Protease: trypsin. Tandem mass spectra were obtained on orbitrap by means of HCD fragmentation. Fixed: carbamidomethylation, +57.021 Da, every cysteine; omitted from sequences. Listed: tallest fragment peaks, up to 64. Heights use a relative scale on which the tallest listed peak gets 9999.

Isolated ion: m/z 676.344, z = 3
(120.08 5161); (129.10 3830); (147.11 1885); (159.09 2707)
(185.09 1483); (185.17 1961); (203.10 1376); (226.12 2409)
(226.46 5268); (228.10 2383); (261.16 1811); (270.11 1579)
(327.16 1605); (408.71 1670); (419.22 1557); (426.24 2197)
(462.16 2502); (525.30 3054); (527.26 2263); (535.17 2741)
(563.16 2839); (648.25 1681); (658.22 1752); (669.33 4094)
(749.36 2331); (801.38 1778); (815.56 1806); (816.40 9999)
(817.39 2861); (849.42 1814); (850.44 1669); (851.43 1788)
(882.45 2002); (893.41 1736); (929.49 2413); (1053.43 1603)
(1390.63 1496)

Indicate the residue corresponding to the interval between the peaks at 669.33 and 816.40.
Gap: 147.07 | Match: phenylalanine (F) | Residue mass: 147.07

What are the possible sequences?
1. TPQVVIEDSEIFAAHEGGK	firm

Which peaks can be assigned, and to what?
816.40  y8
120.08  imm(F)
669.33  y7
129.10  y1-H2O
525.30  b5
929.49  y9
226.12  internal PQ
527.26  y5
426.24  b4
882.45  b8
147.11  y1
261.16  y3
801.38  y15 2+
408.71  y8 2+
327.16  b3

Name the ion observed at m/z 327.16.
Ion b3 is the peak at m/z 327.16: the first 3 residues (TPQ), charge 1+.

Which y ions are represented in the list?
y1, y3, y5, y7, y8, y9 and y15.

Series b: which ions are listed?
b3, b4, b5 and b8.